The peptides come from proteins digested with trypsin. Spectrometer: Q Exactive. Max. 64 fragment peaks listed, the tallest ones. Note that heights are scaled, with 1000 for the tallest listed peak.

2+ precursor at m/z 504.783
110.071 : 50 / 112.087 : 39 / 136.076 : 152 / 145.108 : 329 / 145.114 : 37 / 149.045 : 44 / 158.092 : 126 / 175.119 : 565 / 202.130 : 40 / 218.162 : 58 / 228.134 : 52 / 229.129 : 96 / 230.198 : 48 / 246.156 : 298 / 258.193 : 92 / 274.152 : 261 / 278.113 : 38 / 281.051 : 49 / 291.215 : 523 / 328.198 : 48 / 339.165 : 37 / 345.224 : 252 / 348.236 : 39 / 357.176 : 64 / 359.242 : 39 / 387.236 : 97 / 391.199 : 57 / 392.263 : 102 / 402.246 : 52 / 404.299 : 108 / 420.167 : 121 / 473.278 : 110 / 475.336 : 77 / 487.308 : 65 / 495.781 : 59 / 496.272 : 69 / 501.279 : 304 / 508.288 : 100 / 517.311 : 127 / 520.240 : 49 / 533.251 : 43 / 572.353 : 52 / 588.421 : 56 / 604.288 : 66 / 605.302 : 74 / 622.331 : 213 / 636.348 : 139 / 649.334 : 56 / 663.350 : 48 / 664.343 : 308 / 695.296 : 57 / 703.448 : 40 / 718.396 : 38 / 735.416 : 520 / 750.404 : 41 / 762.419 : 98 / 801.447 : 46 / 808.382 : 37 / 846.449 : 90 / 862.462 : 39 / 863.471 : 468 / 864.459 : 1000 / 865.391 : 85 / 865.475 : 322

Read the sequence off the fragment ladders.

The precursor's neutral mass is 1007.551 Da, given m/z 504.783 and charge 2+.

Stepping through the y ions from the C-terminus, beginning from water plus a proton (19.018):
y1 175.119: +156.101 = R
y2 246.156: +71.037 = A
y3 345.224: +99.068 = V
y4 508.288: +163.064 = Y
y5 622.331: +114.043 = N
y6 735.416: +113.085 = L/I
Mass difference, last y ion to MH+: 273.14 = E with the terminal +144.10

Starting from a proton (1.007), the b series reads from the N-terminus:
b1 274.152: +273.145 = E with the terminal +144.10
b2 387.236: +113.084 = L/I
b3 501.279: +114.043 = N
b4 664.343: +163.064 = Y
Taking water and the last b ion from MH+ leaves 326.21 = a gap (residues unknown)

The assignment is [iTRAQ4plex]-ELNYVAR, and calculation gives its mass as 1007.552 Da. Note that the steps do not separate L from I.

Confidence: confident, 99%
Peak annotations: 112.087 (Imm-R-NH3), 136.076 (Imm-Y), 145.108 (cleaved tag), 158.092 (y1-NH3), 175.119 (y1), 228.134 (internal-LN), 229.129 (y2-NH3), 246.156 (y2), 274.152 (b1), 278.113 (internal-NY), 328.198 (y3-NH3), 345.224 (y3), 359.242 (a2), 387.236 (b2), 391.199 (internal-LNY), 495.781 (precursor-H2O^2+), 496.272 (precursor-NH3^2+), 501.279 (b3), 508.288 (y4), 605.302 (y5-NH3), 622.331 (y5), 636.348 (a4), 664.343 (b4), 735.416 (y6)